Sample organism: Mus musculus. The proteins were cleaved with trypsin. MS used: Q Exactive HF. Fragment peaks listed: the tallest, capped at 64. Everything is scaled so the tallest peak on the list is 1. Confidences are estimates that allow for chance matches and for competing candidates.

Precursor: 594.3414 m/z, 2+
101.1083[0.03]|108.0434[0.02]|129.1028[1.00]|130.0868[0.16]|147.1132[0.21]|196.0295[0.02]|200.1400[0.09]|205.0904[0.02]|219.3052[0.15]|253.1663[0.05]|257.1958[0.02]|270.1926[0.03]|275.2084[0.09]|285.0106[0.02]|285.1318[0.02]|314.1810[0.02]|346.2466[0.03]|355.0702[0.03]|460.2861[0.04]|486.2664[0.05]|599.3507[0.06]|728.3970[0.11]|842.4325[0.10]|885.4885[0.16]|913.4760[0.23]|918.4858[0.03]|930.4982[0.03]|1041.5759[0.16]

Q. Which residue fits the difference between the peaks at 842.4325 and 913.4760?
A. They sit 71.0435 apart, and that matches alanine (A) (residue mass 71.0371).

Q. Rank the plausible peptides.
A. LRSEIENAKK
Chance of being right: 99%
Close rivals: -

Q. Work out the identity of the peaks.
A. K immonium (101.11); y(1)-H2O (129.10); y(1)-NH3 (130.09); y(1) (147.11); int(AK) (200.14); b(2)-NH3 (253.17); y(2)-H2O (257.20); b(2) (270.19); y(2) (275.21); int(NAK) (314.18); y(3) (346.25); y(4) (460.29); b(4) (486.27); b(5) (599.35); b(6) (728.40); b(7) (842.43); b(8) (913.48); y(8) (918.49); b(9) (1041.58)

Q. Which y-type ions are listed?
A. y1, y2, y3, y4 and y8.